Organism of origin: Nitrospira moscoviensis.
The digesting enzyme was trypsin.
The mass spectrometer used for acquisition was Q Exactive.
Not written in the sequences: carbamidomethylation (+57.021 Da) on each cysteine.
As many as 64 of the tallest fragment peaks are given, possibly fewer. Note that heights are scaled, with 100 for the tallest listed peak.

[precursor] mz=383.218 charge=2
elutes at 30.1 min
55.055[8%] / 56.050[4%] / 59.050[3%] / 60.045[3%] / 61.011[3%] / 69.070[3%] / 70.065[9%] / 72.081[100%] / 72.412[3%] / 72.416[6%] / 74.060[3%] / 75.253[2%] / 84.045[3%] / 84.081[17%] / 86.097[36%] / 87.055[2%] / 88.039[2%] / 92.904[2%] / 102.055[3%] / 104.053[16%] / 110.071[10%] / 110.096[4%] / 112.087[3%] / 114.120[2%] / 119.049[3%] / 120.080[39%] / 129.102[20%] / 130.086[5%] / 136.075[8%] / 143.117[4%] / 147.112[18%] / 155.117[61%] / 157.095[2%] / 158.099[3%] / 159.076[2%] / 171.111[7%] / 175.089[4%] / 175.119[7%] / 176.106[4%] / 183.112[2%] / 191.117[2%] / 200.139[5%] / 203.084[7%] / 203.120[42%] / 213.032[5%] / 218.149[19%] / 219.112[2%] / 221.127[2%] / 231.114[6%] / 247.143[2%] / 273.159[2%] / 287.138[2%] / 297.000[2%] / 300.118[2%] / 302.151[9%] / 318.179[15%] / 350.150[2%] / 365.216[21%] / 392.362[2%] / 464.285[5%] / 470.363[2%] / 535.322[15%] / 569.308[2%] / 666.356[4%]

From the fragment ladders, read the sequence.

With m/z 383.218 and charge 2+, the precursor has a neutral mass of 764.421 Da.

y ladder (C-terminus first), start = water + proton (19.018):
y1 147.112: +128.094 = K
y2 218.149: +71.037 = A
y3 365.216: +147.067 = F
y4 464.285: +99.069 = V
y5 535.322: +71.037 = A
y6 666.356: +131.034 = M
Delta mass, final y ion to intact peptide (MH+): 99.07 = V

Reading from the N-terminal end, the b series starts at a proton (1.007):
b2 231.114: +230.107 = tentatively E + T, or M + V, order unknown
b3 302.151: +71.037 = A

VMAVFAK matches; calculated mass 764.425 Da.

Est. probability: 0.99
Peak labels:
imm V	72.081
a2	203.120
imm F	120.080
y3	365.216
y1-H2O	129.102
y2	218.149
y1	147.112
imm K-NH3	84.081
imm M	104.053
y5	535.322
int(AVF)	318.179
b3	302.151
int(AV)	171.111
int(MA)	203.084
b2	231.114
y2-H2O	200.139
y1-NH3	130.086
y4	464.285
int(AV-CO)	143.117
y6	666.356
int(MA-CO)	175.089
int(FA-CO)	191.117
int(FA)	219.112
int(VF)	247.143